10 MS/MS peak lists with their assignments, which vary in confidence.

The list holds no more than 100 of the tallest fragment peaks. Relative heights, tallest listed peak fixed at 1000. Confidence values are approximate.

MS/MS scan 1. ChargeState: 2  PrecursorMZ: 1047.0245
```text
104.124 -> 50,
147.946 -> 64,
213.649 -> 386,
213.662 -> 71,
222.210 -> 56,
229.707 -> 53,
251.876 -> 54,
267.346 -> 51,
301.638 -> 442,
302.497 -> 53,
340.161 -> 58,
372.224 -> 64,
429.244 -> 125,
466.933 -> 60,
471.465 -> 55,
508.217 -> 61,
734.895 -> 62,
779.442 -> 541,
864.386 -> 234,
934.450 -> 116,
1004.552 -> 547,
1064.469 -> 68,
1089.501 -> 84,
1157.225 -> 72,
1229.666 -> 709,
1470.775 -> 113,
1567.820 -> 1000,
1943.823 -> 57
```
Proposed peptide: GEGGPAGPP(+15.99)GAPGAPGAPGPVGPAGK
ID confidence: outside chance
Fragment ions: 372.224 y4, 429.244 y5, 508.217 b7-H2O, 779.442 y9, 864.386 b11, 1004.552 y12, 1089.501 b14, 1229.666 y15, 1470.775 y18, 1567.820 y19

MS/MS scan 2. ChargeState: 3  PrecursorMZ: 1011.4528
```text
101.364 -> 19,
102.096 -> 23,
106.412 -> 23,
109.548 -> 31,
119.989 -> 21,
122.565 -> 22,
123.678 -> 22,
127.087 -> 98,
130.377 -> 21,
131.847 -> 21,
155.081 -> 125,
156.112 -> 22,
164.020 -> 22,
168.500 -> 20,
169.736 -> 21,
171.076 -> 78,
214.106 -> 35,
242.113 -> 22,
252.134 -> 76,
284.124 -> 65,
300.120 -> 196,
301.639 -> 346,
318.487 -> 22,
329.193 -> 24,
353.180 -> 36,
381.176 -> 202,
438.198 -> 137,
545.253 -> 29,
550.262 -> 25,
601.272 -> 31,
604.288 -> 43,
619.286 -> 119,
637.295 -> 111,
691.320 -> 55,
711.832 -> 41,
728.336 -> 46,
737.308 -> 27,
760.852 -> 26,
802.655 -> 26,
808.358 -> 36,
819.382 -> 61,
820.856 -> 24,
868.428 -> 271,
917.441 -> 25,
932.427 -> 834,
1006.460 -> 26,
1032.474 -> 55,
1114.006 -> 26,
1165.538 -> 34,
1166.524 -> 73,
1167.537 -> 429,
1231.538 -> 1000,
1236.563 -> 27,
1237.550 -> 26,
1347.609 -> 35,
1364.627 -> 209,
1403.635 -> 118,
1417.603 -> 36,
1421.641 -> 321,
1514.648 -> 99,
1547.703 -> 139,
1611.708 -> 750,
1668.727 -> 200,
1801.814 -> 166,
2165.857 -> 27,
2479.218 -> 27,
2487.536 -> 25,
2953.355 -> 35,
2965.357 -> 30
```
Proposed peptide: GPPGPSGSP(+15.99)GPQGFQGPPGEP(+15.99)GEP(+15.99)GASGAM(+15.99)GPR
ID confidence: favoured
Fragment ions: 127.087 a2, 155.081 b2, 171.076 internal-P(+15.99)G, 242.113 internal-GPS, 252.134 b3, 284.124 internal-PGE, 300.120 internal-GEP(+15.99), 329.193 y3, 381.176 internal-PPGE, 550.262 b7, 604.288 y6, 619.286 b8-H2O, 637.295 b8, 691.320 y7, 819.382 y9, 868.428 y10-CH4SO, 932.427 y10, 1032.474 b12, 1167.537 y13-CH4SO, 1231.538 y13, 1236.563 b14, 1364.627 b15, 1403.635 b16-H2O, 1417.603 y15, 1421.641 b16, 1514.648 y16, 1547.703 y17-CH4SO, 1611.708 y17, 1668.727 y18, 1801.814 b20

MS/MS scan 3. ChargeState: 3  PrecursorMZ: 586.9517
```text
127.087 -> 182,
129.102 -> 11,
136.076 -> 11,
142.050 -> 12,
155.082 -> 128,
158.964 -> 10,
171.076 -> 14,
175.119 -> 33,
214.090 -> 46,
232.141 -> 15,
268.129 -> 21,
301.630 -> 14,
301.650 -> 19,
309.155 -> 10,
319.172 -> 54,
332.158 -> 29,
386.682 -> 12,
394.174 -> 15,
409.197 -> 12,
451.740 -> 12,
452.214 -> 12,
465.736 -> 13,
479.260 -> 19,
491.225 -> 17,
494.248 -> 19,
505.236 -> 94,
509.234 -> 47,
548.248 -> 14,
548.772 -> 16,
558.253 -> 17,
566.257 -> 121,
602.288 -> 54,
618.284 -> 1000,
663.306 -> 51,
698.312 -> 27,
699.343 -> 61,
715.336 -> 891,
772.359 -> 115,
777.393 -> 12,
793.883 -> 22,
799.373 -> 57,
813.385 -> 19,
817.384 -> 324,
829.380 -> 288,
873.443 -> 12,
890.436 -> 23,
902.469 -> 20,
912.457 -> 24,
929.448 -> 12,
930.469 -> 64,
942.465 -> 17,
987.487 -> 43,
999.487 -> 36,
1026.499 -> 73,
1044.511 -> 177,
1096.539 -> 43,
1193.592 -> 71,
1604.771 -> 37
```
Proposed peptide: GPP(+15.99)GPSGPPGLGGPP(+15.99)GESGR
ID confidence: uncertain
Other contenders: GPP(+15.99)GPSGPPGLGGP(+15.99)PGESGR [outside chance]; GPPGP(+15.99)SGPPGLGGPP(+15.99)GESGR [outside chance]
The site of the modification is ambiguous.
Fragment ions, taking the likeliest candidate: 127.087 a2, 155.082 b2, 171.076 internal-P(+15.99)G, 175.119 y1, 232.141 y2, 268.129 b3, 309.155 internal-GPPG, 319.172 y3, 386.682 y8^2, 452.214 internal-PP(+15.99)GPS, 479.260 internal-PPGLGG, 491.225 b6-H2O, 505.236 y5, 509.234 b6, 548.248 b7-H2O, 548.772 y12^2, 566.257 b7, 618.284 y6, 663.306 b8, 698.312 y7-NH3, 715.336 y7, 772.359 y8, 793.883 y18-H2O^2, 799.373 b10-H2O, 817.384 b10, 829.380 y9, 902.469 a11, 912.457 b11-H2O, 930.469 b11, 942.465 y10, 987.487 b12, 999.487 y11, 1026.499 b13-H2O, 1044.511 b13, 1096.539 y12, 1193.592 y13, 1604.771 y18

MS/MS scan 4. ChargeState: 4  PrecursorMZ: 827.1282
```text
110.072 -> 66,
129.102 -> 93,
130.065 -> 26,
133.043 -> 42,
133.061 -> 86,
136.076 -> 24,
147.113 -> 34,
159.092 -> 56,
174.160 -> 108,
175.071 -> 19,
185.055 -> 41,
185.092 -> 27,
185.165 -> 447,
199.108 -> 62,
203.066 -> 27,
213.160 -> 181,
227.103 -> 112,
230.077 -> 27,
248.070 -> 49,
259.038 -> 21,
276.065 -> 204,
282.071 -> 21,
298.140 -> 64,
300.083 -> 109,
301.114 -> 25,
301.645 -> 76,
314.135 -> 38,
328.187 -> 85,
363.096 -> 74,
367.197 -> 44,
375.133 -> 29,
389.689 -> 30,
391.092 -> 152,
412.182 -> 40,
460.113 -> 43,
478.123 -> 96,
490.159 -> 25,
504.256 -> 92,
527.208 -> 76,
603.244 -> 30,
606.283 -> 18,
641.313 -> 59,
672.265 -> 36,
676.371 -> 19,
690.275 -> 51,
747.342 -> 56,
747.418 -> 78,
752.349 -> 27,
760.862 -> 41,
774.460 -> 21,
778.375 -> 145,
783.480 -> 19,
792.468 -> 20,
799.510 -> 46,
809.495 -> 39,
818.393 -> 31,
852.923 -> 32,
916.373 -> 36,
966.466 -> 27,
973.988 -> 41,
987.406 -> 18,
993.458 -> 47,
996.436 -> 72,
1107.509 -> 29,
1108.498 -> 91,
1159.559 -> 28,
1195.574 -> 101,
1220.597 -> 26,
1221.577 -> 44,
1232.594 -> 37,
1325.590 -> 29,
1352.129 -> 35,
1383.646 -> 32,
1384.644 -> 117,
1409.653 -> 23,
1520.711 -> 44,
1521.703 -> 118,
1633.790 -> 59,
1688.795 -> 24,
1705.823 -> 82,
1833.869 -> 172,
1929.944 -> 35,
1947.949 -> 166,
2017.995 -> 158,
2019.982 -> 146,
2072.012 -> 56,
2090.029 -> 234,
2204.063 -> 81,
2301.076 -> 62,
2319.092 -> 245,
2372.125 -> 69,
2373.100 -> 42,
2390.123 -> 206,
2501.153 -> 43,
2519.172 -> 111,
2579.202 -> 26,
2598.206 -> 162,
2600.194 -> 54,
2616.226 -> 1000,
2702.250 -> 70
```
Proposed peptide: IVDC(+57.02)DSPEAN(+0.98)DAALEALHYINTNHHHGYK
ID confidence: probable
Fragment ions: 110.072 immonium H, 129.102 y1-H2O, 133.043 immonium C(cam), 136.076 immonium Y, 147.113 y1, 175.071 internal-DS-CO, 185.055 internal-DS-H2O, 185.092 internal-SP, 185.165 a2, 199.108 internal-PE-CO, 203.066 internal-DS, 213.160 b2, 227.103 internal-PE, 248.070 internal-DC(+57.02)-CO, 276.065 internal-DC(+57.02), 298.140 y7^3, 314.135 internal-SPE, 328.187 b3, 363.096 internal-C(+57.02)DS, 367.197 y3, 375.133 internal-VDC(+57.02), 389.689 y6^2, 391.092 internal-DC(+57.02)D, 412.182 internal-HHH, 478.123 internal-DC(+57.02)DS, 490.159 internal-VDC(+57.02)D, 504.256 y4, 603.244 b5, 641.313 y5, 672.265 b6-H2O, 690.275 b6, 752.349 y12-NH3^2, 760.862 y12^2, 778.375 y6, 852.923 y14^2, 916.373 b8, 973.988 y16^2, 987.406 b9, 993.458 y8, 1107.509 y9, 1195.574 y21^2, 1220.597 y10, 1352.129 y24^2, 1383.646 y11, 1409.653 y25^2, 1520.711 y12, 1633.790 y13, 1833.869 y15, 1929.944 y16-NH3, 2017.995 y17, 2072.012 y18-NH3, 2204.063 y19, 2301.076 y20-H2O, 2319.092 y20, 2372.125 y21-H2O, 2373.100 y21-NH3, 2390.123 y21, 2501.153 y22-H2O, 2519.172 y22, 2598.206 y23-H2O, 2616.226 y23

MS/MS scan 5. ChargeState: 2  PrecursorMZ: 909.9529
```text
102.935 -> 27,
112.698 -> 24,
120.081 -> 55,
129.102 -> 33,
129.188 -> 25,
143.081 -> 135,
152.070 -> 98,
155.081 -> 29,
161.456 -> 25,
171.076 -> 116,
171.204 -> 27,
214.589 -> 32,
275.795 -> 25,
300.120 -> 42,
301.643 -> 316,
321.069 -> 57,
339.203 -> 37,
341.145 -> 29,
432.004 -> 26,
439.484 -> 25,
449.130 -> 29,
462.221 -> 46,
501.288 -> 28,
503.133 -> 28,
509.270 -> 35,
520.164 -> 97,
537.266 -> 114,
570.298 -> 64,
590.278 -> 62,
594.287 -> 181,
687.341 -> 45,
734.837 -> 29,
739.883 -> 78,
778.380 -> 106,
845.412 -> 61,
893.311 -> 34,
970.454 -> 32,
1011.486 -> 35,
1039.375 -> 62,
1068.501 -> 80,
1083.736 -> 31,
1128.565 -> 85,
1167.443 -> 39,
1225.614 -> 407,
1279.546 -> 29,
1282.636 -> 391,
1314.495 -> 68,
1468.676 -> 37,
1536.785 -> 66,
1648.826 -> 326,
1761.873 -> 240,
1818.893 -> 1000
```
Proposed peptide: GP(+15.99)P(+15.99)GPVGPP(+15.99)GLTGPAGETGR
ID confidence: uncertain
Fragment ions: 143.081 a2, 155.081 internal-GP, 171.076 b2, 341.145 b4, 509.270 a6, 537.266 b6, 594.287 b7, 687.341 y7, 739.883 y16^2, 845.412 y9, 1128.565 y12, 1225.614 y13, 1282.636 y14, 1648.826 y18, 1761.873 y19, 1818.893 prec

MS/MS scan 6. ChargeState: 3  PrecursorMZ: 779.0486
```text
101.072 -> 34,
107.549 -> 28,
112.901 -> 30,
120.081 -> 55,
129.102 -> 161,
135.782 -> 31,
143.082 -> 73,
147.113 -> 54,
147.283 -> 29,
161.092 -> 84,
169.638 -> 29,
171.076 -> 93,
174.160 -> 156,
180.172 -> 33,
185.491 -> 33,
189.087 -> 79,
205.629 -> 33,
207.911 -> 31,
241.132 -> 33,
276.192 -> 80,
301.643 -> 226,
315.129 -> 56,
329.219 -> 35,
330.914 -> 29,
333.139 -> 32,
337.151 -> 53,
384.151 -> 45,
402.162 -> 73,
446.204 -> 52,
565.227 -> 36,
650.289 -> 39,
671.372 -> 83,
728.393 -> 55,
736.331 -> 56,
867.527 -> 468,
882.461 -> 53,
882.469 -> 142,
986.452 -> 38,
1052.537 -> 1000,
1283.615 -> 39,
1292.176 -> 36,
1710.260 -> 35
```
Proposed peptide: GEQGPAGAP(+15.99)GFQGLP(+15.99)GPGGPAGELGK
ID confidence: uncertain
Fragment ions: 101.072 immonium Q, 120.081 immonium F, 129.102 y1-H2O, 147.113 y1, 315.129 b3, 446.204 internal-P(+15.99)GFQ, 650.289 b8-H2O, 671.372 y7, 728.393 y8, 882.469 y10, 1052.537 y12

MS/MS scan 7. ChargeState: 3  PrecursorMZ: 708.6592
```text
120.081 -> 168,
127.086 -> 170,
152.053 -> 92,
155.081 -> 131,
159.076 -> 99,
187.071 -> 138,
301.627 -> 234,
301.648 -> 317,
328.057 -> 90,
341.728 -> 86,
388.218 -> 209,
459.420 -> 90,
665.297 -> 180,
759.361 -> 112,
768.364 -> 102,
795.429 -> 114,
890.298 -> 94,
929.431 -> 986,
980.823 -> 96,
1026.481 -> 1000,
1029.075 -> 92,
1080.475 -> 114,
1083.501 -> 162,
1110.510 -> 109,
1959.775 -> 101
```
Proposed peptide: GESGPP(+15.99)GPAGFAGPP(+15.99)GADGQP(+15.99)GAK
ID confidence: outside chance
Fragment ions: 120.081 immonium F, 127.086 internal-GP-CO, 155.081 internal-GP, 159.076 a2, 187.071 b2, 388.218 y4, 759.361 y8, 929.431 y10, 1026.481 y11, 1080.475 b13-H2O, 1083.501 y12

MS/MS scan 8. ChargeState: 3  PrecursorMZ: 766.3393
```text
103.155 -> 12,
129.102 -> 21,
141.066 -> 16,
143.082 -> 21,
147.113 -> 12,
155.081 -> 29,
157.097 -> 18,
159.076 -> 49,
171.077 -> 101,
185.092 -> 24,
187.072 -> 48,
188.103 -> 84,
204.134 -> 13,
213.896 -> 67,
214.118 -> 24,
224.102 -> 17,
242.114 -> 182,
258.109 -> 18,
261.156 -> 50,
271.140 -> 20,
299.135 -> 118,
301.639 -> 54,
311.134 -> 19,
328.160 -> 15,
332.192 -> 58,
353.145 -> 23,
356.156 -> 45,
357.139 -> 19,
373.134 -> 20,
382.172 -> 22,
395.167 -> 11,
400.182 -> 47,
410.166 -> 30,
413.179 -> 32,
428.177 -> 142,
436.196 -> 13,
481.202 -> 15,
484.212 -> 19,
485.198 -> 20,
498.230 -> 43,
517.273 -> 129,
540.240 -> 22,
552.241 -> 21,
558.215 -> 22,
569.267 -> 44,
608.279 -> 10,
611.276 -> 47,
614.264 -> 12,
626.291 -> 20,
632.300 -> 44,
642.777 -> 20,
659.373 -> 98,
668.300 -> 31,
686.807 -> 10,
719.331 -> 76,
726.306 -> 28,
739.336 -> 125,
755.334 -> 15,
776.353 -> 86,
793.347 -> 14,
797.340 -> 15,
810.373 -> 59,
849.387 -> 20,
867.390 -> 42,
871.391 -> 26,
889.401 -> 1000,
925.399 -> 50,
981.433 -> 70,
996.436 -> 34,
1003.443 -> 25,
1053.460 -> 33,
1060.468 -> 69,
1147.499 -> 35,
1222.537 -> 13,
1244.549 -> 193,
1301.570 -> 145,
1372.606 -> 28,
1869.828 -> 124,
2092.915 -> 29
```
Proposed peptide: GEP(+15.99)GAP(+15.99)GQAGAAGPSGNP(+15.99)GSDGQAGGK
ID confidence: favoured
Fragment ions: 129.102 y1-H2O, 143.082 internal-AA, 147.113 y1, 155.081 internal-GP, 157.097 internal-AP(+15.99)-CO, 159.076 a2, 171.077 internal-P(+15.99)G, 185.092 internal-AP(+15.99), 187.072 b2, 204.134 y2, 242.114 internal-P(+15.99)GA, 258.109 internal-P(+15.99)GS, 261.156 y3, 271.140 internal-AGAA, 299.135 internal-P(+15.99)GQ, 328.160 internal-QAGA, 332.192 y4, 356.156 internal-PSGN, 357.139 b4, 373.134 internal-P(+15.99)GSD, 400.182 a5, 410.166 b5-H2O, 428.177 b5, 436.196 y10-H2O^2, 498.230 internal-P(+15.99)GQAGA, 517.273 y6, 540.240 internal-P(+15.99)GAP(+15.99)GQ, 558.215 internal-P(+15.99)GSDGQ, 614.264 y14-NH3^2, 632.300 y7, 642.777 y15-NH3^2, 686.807 y16^2, 719.331 y8, 726.306 b8, 776.353 y9, 797.340 b9, 871.391 y10-H2O, 889.401 y10, 925.399 b11, 996.436 b12, 1003.443 y11, 1053.460 b13, 1060.468 y12, 1147.499 y13, 1244.549 y14, 1301.570 y15, 1372.606 y16, 1869.828 y22, 2092.915 y25-H2O

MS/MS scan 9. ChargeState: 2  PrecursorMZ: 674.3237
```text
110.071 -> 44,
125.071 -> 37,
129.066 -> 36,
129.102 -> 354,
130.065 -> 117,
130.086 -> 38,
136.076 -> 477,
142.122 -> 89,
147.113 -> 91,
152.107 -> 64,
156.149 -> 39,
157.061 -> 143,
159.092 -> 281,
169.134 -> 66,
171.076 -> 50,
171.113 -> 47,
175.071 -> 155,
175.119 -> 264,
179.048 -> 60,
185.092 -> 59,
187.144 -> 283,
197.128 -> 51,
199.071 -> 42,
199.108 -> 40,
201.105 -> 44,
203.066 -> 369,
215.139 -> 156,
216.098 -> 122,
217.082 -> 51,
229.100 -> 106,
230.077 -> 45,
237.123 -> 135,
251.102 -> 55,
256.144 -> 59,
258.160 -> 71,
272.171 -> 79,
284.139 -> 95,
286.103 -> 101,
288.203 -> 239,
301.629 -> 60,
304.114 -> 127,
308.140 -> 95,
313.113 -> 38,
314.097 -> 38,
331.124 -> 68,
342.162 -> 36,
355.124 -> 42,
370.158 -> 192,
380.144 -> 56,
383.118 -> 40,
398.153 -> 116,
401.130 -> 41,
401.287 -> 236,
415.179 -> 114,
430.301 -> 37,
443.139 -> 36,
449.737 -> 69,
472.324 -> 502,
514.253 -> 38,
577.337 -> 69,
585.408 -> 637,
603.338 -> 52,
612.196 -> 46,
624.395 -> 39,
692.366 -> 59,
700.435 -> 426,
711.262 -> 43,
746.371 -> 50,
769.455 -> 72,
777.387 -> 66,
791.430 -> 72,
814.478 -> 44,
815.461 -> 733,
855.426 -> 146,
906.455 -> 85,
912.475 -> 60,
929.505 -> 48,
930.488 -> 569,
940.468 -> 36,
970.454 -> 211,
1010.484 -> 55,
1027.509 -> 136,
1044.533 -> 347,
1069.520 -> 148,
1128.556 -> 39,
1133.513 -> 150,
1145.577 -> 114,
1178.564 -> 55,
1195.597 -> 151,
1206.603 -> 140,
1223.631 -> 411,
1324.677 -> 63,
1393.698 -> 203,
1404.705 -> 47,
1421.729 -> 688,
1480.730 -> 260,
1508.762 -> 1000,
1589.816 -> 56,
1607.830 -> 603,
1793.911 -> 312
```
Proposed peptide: SDTNDN(+0.98)DIALLR
ID confidence: secure
Fragment ions: 175.071 a2, 175.119 y1, 203.066 b2, 286.103 b3-H2O, 288.203 y2, 304.114 b3, 313.113 internal-DTN-H2O, 331.124 internal-DTN, 401.130 b4-NH3, 401.287 y3, 415.179 internal-N(+0.98)DIA, 472.324 y4, 514.253 y9-NH3^2, 585.408 y5, 700.435 y6, 815.461 y7, 912.475 y8-H2O, 930.488 y8, 1027.509 y9-NH3, 1044.533 y9, 1128.556 y10-NH3, 1145.577 y10

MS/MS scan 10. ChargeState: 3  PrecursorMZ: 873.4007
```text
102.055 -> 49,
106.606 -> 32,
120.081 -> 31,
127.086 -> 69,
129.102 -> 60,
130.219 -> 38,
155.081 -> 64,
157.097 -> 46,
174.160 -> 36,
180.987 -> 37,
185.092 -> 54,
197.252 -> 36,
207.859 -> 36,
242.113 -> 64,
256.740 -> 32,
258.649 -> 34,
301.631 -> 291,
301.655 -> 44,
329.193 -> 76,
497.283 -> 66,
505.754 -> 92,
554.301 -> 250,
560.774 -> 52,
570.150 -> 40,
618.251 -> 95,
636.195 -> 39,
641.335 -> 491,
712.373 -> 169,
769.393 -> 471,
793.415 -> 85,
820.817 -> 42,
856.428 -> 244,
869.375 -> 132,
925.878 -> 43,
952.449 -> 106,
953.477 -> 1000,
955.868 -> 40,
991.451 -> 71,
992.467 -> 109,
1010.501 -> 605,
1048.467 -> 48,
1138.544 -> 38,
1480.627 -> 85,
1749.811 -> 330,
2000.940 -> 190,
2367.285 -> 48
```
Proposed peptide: GFN(+0.98)GPSGPPGPPGSSGEQGPSGASGPAGPR
ID confidence: favoured
Fragment ions: 102.055 immonium E, 120.081 immonium F, 127.086 internal-GP-CO, 155.081 internal-GP, 157.097 internal-PS-CO, 185.092 internal-PS, 242.113 internal-GPS, 329.193 y3, 497.283 y5, 505.754 y12^2, 554.301 y6, 560.774 y13-H2O^2, 618.251 b7, 641.335 y7, 712.373 y8, 769.393 y9, 856.428 y10, 869.375 b10, 952.449 y22^2, 953.477 y11, 992.467 y23-NH3^2, 1010.501 y12, 1480.627 b17, 1749.811 y20, 2000.940 y23

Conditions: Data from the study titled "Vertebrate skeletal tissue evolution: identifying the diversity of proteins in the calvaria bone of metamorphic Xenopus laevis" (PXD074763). Sample from Xenopus laevis. The study characterises the protein composition of calvaria (frontoparietal) bone from metamorphic Xenopus laevis tadpoles, to compare variation between sister proteins produced by gene duplication. Bone matrix proteins were extracted sequentially with guanidine (E1) and then EDTA (E2) and analysed by shotgun proteomics. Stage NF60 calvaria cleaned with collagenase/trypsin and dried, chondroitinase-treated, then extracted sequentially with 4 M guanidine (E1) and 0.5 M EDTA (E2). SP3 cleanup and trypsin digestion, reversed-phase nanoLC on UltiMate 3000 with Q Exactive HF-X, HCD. Enzyme used for proteolysis: trypsin. Source instrument: Q Exactive HF-X. Processing: isotope clusters collapsed and converted to charge 1; other peaks left as measured.